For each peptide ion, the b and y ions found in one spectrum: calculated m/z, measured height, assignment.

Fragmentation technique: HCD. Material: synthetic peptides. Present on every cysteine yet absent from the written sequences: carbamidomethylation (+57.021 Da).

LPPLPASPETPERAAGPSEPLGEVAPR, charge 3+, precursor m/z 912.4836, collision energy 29
1158.085|100 [y(23)++]
1263.153|78 [y(25)++]
308.197|46 [b(3)]
211.144|36 [b(2)]
421.281|25 [b(4)]
1030.524|17 [y(20)++]
1074.040|8 [y(21)++]
1214.627|7 [y(24)++]
838.478|7 [y(8)]
917.476|7 [y(18)++]
1109.559|6 [y(22)++]
442.277|5 [y(4)]
866.952|4 [y(17)++]
753.905|3 [y(15)++]
175.119|2 [y(1)]
1311.680|2 [y(26)++]
589.371|2 [b(6)]
343.209|1 [y(3)]
628.341|1 [y(6)]
1151.605|1 [y(11)]
272.172|1 [y(2)]
1350.701|1 [y(14)]
518.334|1 [b(5)]

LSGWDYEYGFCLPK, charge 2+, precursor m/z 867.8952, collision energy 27
1291.566|100 [y(10)]
244.166|94 [y(2)]
884.433|93 [y(7)]
721.370|74 [y(6)]
1013.476|72 [y(8)]
1176.539|62 [y(9)]
201.123|35 [b(2)]
559.251|34 [b(5)]
517.280|27 [y(4)]
1534.667|22 [y(12)]
357.250|18 [y(3)]
664.349|16 [y(5)]
444.224|15 [b(4)]
147.113|14 [y(1)]
851.357|13 [b(7)]
258.145|13 [b(3)]
1477.646|10 [y(11)]
1621.699|7 [y(13)]
739.326|6 [y(11)++]
811.353|5 [y(13)++]

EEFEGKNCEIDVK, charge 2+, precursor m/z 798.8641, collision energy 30
246.181|100 [y(2)]
259.092|48 [b(2)]
147.113|46 [y(1)]
1062.525|42 [y(9)]
669.822|41 [y(11)++]
877.408|40 [y(7)]
1351.547|35 [b(11)]
1191.567|26 [y(10)]
361.208|25 [y(3)]
734.343|21 [y(12)++]
406.161|15 [b(3)]

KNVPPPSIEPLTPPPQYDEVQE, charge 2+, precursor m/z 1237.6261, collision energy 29
1201.537|100 [y(10)]
1273.715|64 [b(12)]
342.214|45 [b(3)]
962.531|29 [b(9)]
1104.484|21 [y(9)]
276.119|18 [y(2)]
833.488|17 [b(8)]
1007.432|11 [y(8)]
1172.667|9 [b(11)]
439.266|7 [b(4)]
375.187|6 [y(3)]
720.404|5 [b(7)]
734.414|4 [b(14)++]
243.145|4 [b(2)]
536.319|4 [b(5)]
1302.585|3 [y(11)]
1050.536|3 [b(19)++]
782.320|2 [y(6)]
1100.070|2 [b(20)++]
928.501|2 [b(17)++]
633.372|2 [b(6)]
1370.768|2 [b(13)]
910.379|1 [y(7)]
1059.583|1 [b(10)]
685.888|1 [b(13)++]
986.015|1 [b(18)++]
846.970|1 [b(16)++]
637.361|1 [b(12)++]
1164.099|1 [b(21)++]
782.940|1 [b(15)++]
619.257|1 [y(5)]
148.060|1 [y(1)]

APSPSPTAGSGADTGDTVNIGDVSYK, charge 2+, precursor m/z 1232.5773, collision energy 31
668.325|100 [y(6)]
397.208|75 [y(3)]
496.277|63 [y(4)]
1012.974|59 [y(21)++]
895.452|58 [y(8)]
1105.016|50 [y(23)++]
310.176|36 [y(2)]
1096.491|35 [b(13)]
781.409|33 [y(7)]
440.214|31 [b(5)]
1095.568|28 [y(10)]
1368.664|26 [y(13)]
256.129|26 [b(3)]
1755.803|26 [y(18)]
709.352|23 [b(8)]
169.097|21 [b(2)]
1197.538|21 [b(14)]
147.113|20 [y(1)]
611.304|19 [y(5)]
638.314|18 [b(7)]
1267.616|18 [y(12)]
1611.750|15 [y(16)]
1483.691|14 [y(14)]
1197.059|14 [y(25)++]
994.520|13 [y(9)]
1148.532|12 [y(24)++]
1826.840|11 [y(19)]
1569.703|10 [b(18)]
1698.782|10 [y(17)]
981.464|10 [b(12)]
353.182|10 [b(4)]
853.405|10 [b(10)]
878.405|8 [y(18)++]
766.373|7 [b(9)]
1210.595|7 [y(11)]
910.427|7 [b(11)]
1554.728|6 [y(15)]
1683.746|4 [b(19)]
1056.490|4 [y(22)++]
913.924|4 [y(19)++]
1927.888|3 [y(20)]
1796.830|3 [b(20)]
1470.634|3 [b(17)]
537.267|2 [b(6)]
1254.560|2 [b(15)]

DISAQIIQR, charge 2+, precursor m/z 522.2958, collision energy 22
815.473|100 [y(7)]
229.118|40 [b(2)]
657.404|29 [y(5)]
408.240|21 [y(7)++]
529.346|20 [y(4)]
416.262|20 [y(3)]
728.441|19 [y(6)]
316.150|11 [b(3)]
303.178|11 [y(2)]
628.330|8 [b(6)]
175.119|8 [y(1)]
515.246|7 [b(5)]
329.206|6 [y(5)++]
387.187|4 [b(4)]
741.414|3 [b(7)]
869.473|2 [b(8)]
464.782|2 [y(8)++]
364.724|1 [y(6)++]